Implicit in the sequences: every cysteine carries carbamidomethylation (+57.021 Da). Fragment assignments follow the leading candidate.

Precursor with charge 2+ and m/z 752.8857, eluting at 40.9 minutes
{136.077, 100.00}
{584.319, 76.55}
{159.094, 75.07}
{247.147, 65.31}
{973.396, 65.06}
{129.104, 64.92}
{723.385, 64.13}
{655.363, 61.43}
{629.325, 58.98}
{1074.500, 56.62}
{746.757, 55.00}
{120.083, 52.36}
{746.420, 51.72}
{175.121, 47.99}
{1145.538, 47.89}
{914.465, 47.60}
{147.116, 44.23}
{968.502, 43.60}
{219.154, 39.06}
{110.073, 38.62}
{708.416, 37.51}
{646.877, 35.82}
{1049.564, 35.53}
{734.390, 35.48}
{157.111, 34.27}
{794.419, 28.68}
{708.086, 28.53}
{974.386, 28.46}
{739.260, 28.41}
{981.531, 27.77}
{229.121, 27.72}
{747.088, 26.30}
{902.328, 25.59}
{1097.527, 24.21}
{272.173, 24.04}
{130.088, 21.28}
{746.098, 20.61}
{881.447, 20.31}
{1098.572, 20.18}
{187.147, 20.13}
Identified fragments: 175.12 y1 +R, 272.17 y2 +P, 584.32 y5 +PTN, 655.36 y6 +A, 914.47 y8 +CV, 1074.50 y9 +C, 1145.54 y10 +A, 247.15 b2 +VF, 157.11 y1-H2O, 219.15 a2, 120.08 F immonium
Leading candidate: VFLACCVAPTNPR
ID confidence: confident
Formula: C65H105N19O18S2; Explained intensity: 32%; Cleavages seen: 8 of 12; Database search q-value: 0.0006; Protein: DNA replication licensing factor MCM6 (MCM6, Q14566); Protein positions: 297-309; Cleavage: one end was not made by the enzyme; Residues whose order the peaks leave open: V1-F2, C6-V7, P9-N11

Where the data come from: Sample origin: Homo sapiens. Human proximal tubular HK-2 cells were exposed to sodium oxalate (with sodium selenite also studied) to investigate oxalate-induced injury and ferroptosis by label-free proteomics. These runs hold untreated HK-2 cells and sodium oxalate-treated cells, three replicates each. Sample details: strain: HK-2; material: cells. The digest was prepared with trypsin. Acquisition: HCD on Q Exactive.